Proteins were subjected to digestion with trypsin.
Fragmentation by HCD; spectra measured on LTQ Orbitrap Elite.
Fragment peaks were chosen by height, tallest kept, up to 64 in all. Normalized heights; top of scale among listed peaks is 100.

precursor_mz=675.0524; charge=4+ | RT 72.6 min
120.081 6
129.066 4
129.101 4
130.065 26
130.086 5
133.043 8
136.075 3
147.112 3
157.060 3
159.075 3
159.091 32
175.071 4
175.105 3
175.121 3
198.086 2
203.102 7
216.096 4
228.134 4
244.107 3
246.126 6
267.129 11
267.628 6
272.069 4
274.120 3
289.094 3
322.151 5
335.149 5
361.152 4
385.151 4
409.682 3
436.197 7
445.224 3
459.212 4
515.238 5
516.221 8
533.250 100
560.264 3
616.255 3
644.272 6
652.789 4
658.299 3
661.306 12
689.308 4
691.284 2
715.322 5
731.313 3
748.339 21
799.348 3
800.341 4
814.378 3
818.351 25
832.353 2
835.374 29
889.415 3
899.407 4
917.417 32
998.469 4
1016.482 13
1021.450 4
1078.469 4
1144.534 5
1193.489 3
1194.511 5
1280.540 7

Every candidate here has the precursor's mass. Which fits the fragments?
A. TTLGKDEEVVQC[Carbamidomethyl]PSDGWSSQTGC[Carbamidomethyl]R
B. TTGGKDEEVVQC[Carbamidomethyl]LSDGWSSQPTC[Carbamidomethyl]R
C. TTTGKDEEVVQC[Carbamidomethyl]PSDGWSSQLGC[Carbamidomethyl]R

Answer: B
Totals of matched b and y ions: 4 for A, 23 for B and 4 for C.

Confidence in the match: near certain, 99%
Ion assignments:
ion	m/z
imm C(cam)	133.04
int SS-H2O	157.06
int TG	159.08
imm W	159.09
int SS	175.07
a2	175.11
y1	175.12
int SQ-H2O	198.09
b2	203.10
int SQ	216.10
int VQ	228.13
int GW	244.11
int C[Carbamidomethyl]L-CO	246.13
y4++	267.13
int C[Carbamidomethyl]L	274.12
int QC[Carbamidomethyl]	289.09
y5-H2O++	322.15
y2	335.15
int C[Carbamidomethyl]LS	361.15
b8++	409.68
y3	436.20
b9++	459.21
y4-H2O	515.24
y4-NH3	516.22
y4	533.25
b6	560.26
y5-NH3	644.27
b12++	652.79
y5	661.31
b7	689.31
y6-NH3	731.31
y6	748.34
b8-H2O	800.34
b8	818.35
y22+++	832.35
y7	835.37
b9-H2O	899.41
b9	917.42
b10-H2O	998.47
b10	1016.48
y8	1021.45
y9	1078.47
b11	1144.53
y10	1193.49
y11	1280.54